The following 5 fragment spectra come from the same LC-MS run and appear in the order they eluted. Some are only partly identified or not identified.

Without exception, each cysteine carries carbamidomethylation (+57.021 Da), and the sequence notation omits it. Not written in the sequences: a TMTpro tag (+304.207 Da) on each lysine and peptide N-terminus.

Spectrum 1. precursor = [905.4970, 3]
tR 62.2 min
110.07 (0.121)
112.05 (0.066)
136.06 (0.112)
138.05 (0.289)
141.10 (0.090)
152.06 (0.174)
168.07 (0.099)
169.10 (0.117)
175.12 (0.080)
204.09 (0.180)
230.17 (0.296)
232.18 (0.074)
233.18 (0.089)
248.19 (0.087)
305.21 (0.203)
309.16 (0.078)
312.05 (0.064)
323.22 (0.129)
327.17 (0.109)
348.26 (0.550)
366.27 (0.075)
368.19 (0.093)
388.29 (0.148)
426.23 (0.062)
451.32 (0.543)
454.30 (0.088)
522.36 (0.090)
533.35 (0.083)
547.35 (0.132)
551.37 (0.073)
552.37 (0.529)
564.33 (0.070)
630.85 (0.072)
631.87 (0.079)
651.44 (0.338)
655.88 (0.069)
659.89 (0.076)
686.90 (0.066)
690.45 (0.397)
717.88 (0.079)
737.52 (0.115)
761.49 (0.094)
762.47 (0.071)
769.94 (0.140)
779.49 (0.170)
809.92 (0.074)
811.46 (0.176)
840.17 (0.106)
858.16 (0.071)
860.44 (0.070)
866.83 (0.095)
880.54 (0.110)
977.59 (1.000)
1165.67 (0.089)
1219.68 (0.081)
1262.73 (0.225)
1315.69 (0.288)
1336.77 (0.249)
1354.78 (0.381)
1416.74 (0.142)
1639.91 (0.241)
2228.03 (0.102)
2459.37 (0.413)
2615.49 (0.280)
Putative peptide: KTS(ph)SVSSSPSTPTQVTK - fair, 80% or KT(ph)SSVSSSPSTPTQVTK - speculative, 15% or KTSS(ph)VSSSPSTPTQVTK - speculative, 5%
Observed mass: 2713.469 Da
Peak annotations (best match):
110.07 (0.121) = ?
112.05 (0.066) = ?
136.06 (0.112) = ?
138.05 (0.289) = ?
141.10 (0.090) = ?
152.06 (0.174) = ?
168.07 (0.099) = ?
169.10 (0.117) = ?
175.12 (0.080) = ?
204.09 (0.180) = ?
230.17 (0.296) = ?
232.18 (0.074) = ?
233.18 (0.089) = ?
248.19 (0.087) = ?
305.21 (0.203) = whole tag
309.16 (0.078) = int(PTQ-H2O)
312.05 (0.064) = ?
323.22 (0.129) = ?
327.17 (0.109) = int(PTQ)
348.26 (0.550) = ?
366.27 (0.075) = ?
368.19 (0.093) = ?
388.29 (0.148) = ?
426.23 (0.062) = int(PTQV)
451.32 (0.543) = y1
454.30 (0.088) = b3-H3PO4++
522.36 (0.090) = ?
533.35 (0.083) = ?
547.35 (0.132) = b5-H3PO4++
551.37 (0.073) = ?
552.37 (0.529) = y2
564.33 (0.070) = ?
630.85 (0.072) = b6-H2O++
631.87 (0.079) = y9++
651.44 (0.338) = y3
655.88 (0.069) = ?
659.89 (0.076) = ?
686.90 (0.066) = ?
690.45 (0.397) = ?
717.88 (0.079) = b8-H2O++
737.52 (0.115) = b1
761.49 (0.094) = y4-H2O
762.47 (0.071) = y4-NH3
769.94 (0.140) = b10-H3PO4++
779.49 (0.170) = y4
809.92 (0.074) = b10-H2O++
811.46 (0.176) = ?
840.17 (0.106) = ?
858.16 (0.071) = ?
860.44 (0.070) = b11-H2O++
866.83 (0.095) = ?
880.54 (0.110) = y5
977.59 (1.000) = y6
1165.67 (0.089) = y8
1219.68 (0.081) = ?
1262.73 (0.225) = y9
1315.69 (0.288) = ?
1336.77 (0.249) = ?
1354.78 (0.381) = b8-H3PO4
1416.74 (0.142) = ?
1639.91 (0.241) = b11-H3PO4
2228.03 (0.102) = ?
2459.37 (0.413) = ?
2615.49 (0.280) = ?

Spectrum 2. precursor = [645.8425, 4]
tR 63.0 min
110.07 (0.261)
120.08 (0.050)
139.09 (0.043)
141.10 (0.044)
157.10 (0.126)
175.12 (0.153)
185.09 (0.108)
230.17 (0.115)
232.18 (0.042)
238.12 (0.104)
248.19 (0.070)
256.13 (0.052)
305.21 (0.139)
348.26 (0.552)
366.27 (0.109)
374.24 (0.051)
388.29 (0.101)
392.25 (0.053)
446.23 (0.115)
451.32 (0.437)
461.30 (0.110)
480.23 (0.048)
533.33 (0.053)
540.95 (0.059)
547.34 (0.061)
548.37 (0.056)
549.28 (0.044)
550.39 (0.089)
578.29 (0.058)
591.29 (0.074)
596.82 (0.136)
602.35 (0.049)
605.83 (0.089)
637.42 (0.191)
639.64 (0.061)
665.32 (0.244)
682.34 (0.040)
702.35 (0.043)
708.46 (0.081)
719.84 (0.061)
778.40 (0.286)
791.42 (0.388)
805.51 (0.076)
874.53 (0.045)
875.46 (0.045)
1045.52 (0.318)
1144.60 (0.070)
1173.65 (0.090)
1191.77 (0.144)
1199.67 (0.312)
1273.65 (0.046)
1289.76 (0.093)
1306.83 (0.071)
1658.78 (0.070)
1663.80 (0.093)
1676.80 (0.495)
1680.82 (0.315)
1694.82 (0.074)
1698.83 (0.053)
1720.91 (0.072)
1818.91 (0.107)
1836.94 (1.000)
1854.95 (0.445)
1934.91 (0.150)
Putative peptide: KTT(ph)PTPSTNSVLSTSTNR - fair, 75% or KT(ph)TPTPSTNSVLSTSTNR - speculative, 10% or something else - speculative, 15%
Observed mass: 2579.341 Da
Peak annotations (best match):
110.07 (0.261) = ?
120.08 (0.050) = ?
139.09 (0.043) = ?
141.10 (0.044) = ?
157.10 (0.126) = ?
175.12 (0.153) = y1
185.09 (0.108) = ?
230.17 (0.115) = ?
232.18 (0.042) = ?
238.12 (0.104) = ?
248.19 (0.070) = ?
256.13 (0.052) = ?
305.21 (0.139) = whole tag
348.26 (0.552) = ?
366.27 (0.109) = ?
374.24 (0.051) = ?
388.29 (0.101) = ?
392.25 (0.053) = ?
446.23 (0.115) = ?
451.32 (0.437) = ?
461.30 (0.110) = b3-H3PO4++
480.23 (0.048) = ?
533.33 (0.053) = ?
540.95 (0.059) = ?
547.34 (0.061) = ?
548.37 (0.056) = ?
549.28 (0.044) = ?
550.39 (0.089) = ?
578.29 (0.058) = y5
591.29 (0.074) = ?
596.82 (0.136) = ?
602.35 (0.049) = ?
605.83 (0.089) = ?
637.42 (0.191) = ?
639.64 (0.061) = ?
665.32 (0.244) = y6
682.34 (0.040) = y13++
702.35 (0.043) = ?
708.46 (0.081) = ?
719.84 (0.061) = ?
778.40 (0.286) = y7
791.42 (0.388) = ?
805.51 (0.076) = ?
874.53 (0.045) = ?
875.46 (0.045) = ?
1045.52 (0.318) = ?
1144.60 (0.070) = ?
1173.65 (0.090) = ?
1191.77 (0.144) = ?
1199.67 (0.312) = b5-H2O
1273.65 (0.046) = ?
1289.76 (0.093) = ?
1306.83 (0.071) = ?
1658.78 (0.070) = ?
1663.80 (0.093) = ?
1676.80 (0.495) = ?
1680.82 (0.315) = ?
1694.82 (0.074) = ?
1698.83 (0.053) = ?
1720.91 (0.072) = ?
1818.91 (0.107) = ?
1836.94 (1.000) = ?
1854.95 (0.445) = ?
1934.91 (0.150) = ?

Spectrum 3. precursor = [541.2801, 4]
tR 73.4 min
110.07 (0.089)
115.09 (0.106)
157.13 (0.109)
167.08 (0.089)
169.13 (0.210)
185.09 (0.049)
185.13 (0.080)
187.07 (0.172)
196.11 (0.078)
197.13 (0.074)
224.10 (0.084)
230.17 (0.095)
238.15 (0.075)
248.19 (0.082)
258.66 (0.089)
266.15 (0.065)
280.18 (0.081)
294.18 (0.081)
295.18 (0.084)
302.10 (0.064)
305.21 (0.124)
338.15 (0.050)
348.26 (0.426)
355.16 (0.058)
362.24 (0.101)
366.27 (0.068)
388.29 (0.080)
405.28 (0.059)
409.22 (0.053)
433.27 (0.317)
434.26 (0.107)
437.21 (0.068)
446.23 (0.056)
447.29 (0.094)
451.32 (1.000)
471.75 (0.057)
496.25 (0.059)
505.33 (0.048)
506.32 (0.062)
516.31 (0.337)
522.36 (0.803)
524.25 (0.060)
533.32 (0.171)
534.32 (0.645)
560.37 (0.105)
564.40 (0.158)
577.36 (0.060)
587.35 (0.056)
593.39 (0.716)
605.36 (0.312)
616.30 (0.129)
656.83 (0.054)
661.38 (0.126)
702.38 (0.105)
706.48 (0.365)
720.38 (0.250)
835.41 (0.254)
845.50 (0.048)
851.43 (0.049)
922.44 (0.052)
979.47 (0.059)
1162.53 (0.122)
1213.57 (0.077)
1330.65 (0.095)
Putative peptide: GATADDSGGGS(ph)PVLAAK - firm, 98%
Mods: phosphorylation on S11; Observed mass: 2161.091 Da
Peak annotations:
110.07 (0.089) = ?
115.09 (0.106) = ?
157.13 (0.109) = int(LA-CO)
167.08 (0.089) = ?
169.13 (0.210) = int(PV-CO)
185.09 (0.049) = ?
185.13 (0.080) = int(LA)
187.07 (0.172) = int(AD)
196.11 (0.078) = ?
197.13 (0.074) = int(PV)
224.10 (0.084) = ?
230.17 (0.095) = ?
238.15 (0.075) = ?
248.19 (0.082) = ?
258.66 (0.089) = ?
266.15 (0.065) = ?
280.18 (0.081) = ?
294.18 (0.081) = ?
295.18 (0.084) = ?
302.10 (0.064) = int(ADD)
305.21 (0.124) = whole tag
338.15 (0.050) = ?
348.26 (0.426) = ?
355.16 (0.058) = ?
362.24 (0.101) = b1
366.27 (0.068) = ?
388.29 (0.080) = ?
405.28 (0.059) = a2
409.22 (0.053) = ?
433.27 (0.317) = b2
434.26 (0.107) = ?
437.21 (0.068) = ?
446.23 (0.056) = ?
447.29 (0.094) = ?
451.32 (1.000) = y1
471.75 (0.057) = ?
496.25 (0.059) = ?
505.33 (0.048) = y2-NH3
506.32 (0.062) = a3
516.31 (0.337) = b3-H2O
522.36 (0.803) = y2
524.25 (0.060) = ?
533.32 (0.171) = ?
534.32 (0.645) = b3
560.37 (0.105) = ?
564.40 (0.158) = ?
577.36 (0.060) = a4
587.35 (0.056) = b4-H2O
593.39 (0.716) = y3
605.36 (0.312) = b4
616.30 (0.129) = ?
656.83 (0.054) = ?
661.38 (0.126) = ?
702.38 (0.105) = b5-H2O
706.48 (0.365) = y4
720.38 (0.250) = b5
835.41 (0.254) = b6
845.50 (0.048) = ?
851.43 (0.049) = ?
922.44 (0.052) = b7
979.47 (0.059) = b8
1162.53 (0.122) = b11-H3PO4
1213.57 (0.077) = ?
1330.65 (0.095) = ?

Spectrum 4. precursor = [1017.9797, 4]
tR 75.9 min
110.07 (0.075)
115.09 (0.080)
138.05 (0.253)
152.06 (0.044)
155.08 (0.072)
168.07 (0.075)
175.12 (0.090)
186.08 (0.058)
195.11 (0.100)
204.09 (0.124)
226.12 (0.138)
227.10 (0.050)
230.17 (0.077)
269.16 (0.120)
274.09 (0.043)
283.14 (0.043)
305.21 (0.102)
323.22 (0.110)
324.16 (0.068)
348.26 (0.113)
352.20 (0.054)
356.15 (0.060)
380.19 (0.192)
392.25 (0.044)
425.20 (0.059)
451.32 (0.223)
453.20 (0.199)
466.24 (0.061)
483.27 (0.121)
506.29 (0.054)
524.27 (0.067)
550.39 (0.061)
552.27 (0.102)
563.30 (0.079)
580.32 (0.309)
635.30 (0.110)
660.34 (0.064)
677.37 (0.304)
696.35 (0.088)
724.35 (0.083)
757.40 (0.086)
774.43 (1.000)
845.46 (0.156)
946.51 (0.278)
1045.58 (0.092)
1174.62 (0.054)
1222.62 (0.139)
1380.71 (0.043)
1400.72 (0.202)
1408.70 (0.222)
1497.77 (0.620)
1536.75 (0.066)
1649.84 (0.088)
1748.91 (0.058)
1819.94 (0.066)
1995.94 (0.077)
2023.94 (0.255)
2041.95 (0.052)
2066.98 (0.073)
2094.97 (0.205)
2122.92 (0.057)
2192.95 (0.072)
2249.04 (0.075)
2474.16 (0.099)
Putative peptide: SNPQHRES(ph)WPGMGSGEAPGPQPPEEVTAPPPPPNR - fair, 70% or SNPQHRESWPGMGS(ph)GEAPGPQPPEEVTAPPPPPNR - speculative, 30%
Observed mass: 4067.890 Da
Peak annotations (best match):
110.07 (0.075) = H immonium
115.09 (0.080) = ?
138.05 (0.253) = ?
152.06 (0.044) = ?
155.08 (0.072) = int(PG)
168.07 (0.075) = ?
175.12 (0.090) = y1
186.08 (0.058) = ?
195.11 (0.100) = int(PP)
204.09 (0.124) = ?
226.12 (0.138) = int(PQ)
227.10 (0.050) = int(PE)
230.17 (0.077) = ?
269.16 (0.120) = ?
274.09 (0.043) = ?
283.14 (0.043) = int(GPQ)
305.21 (0.102) = whole tag
323.22 (0.110) = ?
324.16 (0.068) = int(PPE)
348.26 (0.113) = ?
352.20 (0.054) = ?
356.15 (0.060) = int(PEE)
380.19 (0.192) = int(PGPQ)
392.25 (0.044) = b1
425.20 (0.059) = ?
451.32 (0.223) = ?
453.20 (0.199) = int(PPEE)
466.24 (0.061) = y4-NH3
483.27 (0.121) = y4
506.29 (0.054) = b2
524.27 (0.067) = ?
550.39 (0.061) = ?
552.27 (0.102) = int(PPEEV)
563.30 (0.079) = y5-NH3
580.32 (0.309) = y5
635.30 (0.110) = ?
660.34 (0.064) = y6-NH3
677.37 (0.304) = y6
696.35 (0.088) = ?
724.35 (0.083) = ?
757.40 (0.086) = y7-NH3
774.43 (1.000) = y7
845.46 (0.156) = y8
946.51 (0.278) = y9
1045.58 (0.092) = y10
1174.62 (0.054) = y11
1222.62 (0.139) = b8-H3PO4
1380.71 (0.043) = ?
1400.72 (0.202) = y13
1408.70 (0.222) = b9-H3PO4
1497.77 (0.620) = y14
1536.75 (0.066) = ?
1649.84 (0.088) = ?
1748.91 (0.058) = ?
1819.94 (0.066) = ?
1995.94 (0.077) = ?
2023.94 (0.255) = b16-H3PO4
2041.95 (0.052) = ?
2066.98 (0.073) = ?
2094.97 (0.205) = b17-H3PO4
2122.92 (0.057) = ?
2192.95 (0.072) = b17
2249.04 (0.075) = b19-H3PO4
2474.16 (0.099) = b21-H3PO4

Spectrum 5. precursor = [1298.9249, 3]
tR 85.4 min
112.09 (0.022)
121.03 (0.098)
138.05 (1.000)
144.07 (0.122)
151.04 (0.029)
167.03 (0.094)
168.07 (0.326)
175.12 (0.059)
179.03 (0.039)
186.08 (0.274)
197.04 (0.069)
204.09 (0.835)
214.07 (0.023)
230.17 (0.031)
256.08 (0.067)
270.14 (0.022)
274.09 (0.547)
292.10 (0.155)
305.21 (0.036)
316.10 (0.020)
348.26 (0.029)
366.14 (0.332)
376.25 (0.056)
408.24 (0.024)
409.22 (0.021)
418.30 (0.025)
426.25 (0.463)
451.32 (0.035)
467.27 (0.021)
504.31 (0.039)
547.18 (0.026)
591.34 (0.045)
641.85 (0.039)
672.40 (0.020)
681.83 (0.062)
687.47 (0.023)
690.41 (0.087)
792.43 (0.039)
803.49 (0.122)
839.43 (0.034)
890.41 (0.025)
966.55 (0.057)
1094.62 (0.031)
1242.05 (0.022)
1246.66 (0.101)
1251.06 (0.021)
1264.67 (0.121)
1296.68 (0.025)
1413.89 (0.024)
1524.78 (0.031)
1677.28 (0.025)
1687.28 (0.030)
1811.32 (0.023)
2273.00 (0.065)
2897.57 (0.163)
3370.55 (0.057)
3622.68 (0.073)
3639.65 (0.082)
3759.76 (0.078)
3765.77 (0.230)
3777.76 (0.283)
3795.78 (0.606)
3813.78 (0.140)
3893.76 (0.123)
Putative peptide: AQSVLYQSDLDESESCTAEDGATSRPLSS(ph)PPGR - good, 85% or AQSVLYQSDLDESESCTAEDGATSRPLS(ph)SPPGR - speculative, 5%
Mods: phosphorylation on S29; Observed mass: 3893.753 Da
Peak annotations (best match):
112.09 (0.022) = R-NH3 immonium
121.03 (0.098) = ?
138.05 (1.000) = ?
144.07 (0.122) = ?
151.04 (0.029) = ?
167.03 (0.094) = ?
168.07 (0.326) = ?
175.12 (0.059) = y1
179.03 (0.039) = ?
186.08 (0.274) = ?
197.04 (0.069) = ?
204.09 (0.835) = ?
214.07 (0.023) = ?
230.17 (0.031) = ?
256.08 (0.067) = ?
270.14 (0.022) = ?
274.09 (0.547) = ?
292.10 (0.155) = ?
305.21 (0.036) = whole tag
316.10 (0.020) = ?
348.26 (0.029) = a1
366.14 (0.332) = ?
376.25 (0.056) = b1
408.24 (0.024) = y4-H2O
409.22 (0.021) = y4-NH3
418.30 (0.025) = ?
426.25 (0.463) = y4
451.32 (0.035) = ?
467.27 (0.021) = ?
504.31 (0.039) = b2
547.18 (0.026) = ?
591.34 (0.045) = b3
641.85 (0.039) = ?
672.40 (0.020) = b4-H2O
681.83 (0.062) = y13++
687.47 (0.023) = ?
690.41 (0.087) = b4
792.43 (0.039) = y8-H3PO4
803.49 (0.122) = b5
839.43 (0.034) = ?
890.41 (0.025) = y8
966.55 (0.057) = b6
1094.62 (0.031) = b7
1242.05 (0.022) = ?
1246.66 (0.101) = ?
1251.06 (0.021) = y24-H3PO4++
1264.67 (0.121) = y13-H3PO4
1296.68 (0.025) = b9
1413.89 (0.024) = ?
1524.78 (0.031) = b11
1677.28 (0.025) = ?
1687.28 (0.030) = ?
1811.32 (0.023) = ?
2273.00 (0.065) = y22-H3PO4
2897.57 (0.163) = ?
3370.55 (0.057) = ?
3622.68 (0.073) = b32-H3PO4
3639.65 (0.082) = ?
3759.76 (0.078) = ?
3765.77 (0.230) = ?
3777.76 (0.283) = ?
3795.78 (0.606) = ?
3813.78 (0.140) = ?
3893.76 (0.123) = ?

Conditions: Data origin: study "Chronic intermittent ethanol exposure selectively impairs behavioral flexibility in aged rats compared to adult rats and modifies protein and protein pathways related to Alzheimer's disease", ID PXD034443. Sample from Rattus norvegicus. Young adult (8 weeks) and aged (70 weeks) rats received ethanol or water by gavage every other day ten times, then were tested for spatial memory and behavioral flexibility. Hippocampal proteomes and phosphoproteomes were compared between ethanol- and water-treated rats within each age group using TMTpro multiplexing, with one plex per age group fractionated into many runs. Digestion protease: trypsin. What were the spectra measured on? Q Exactive HF.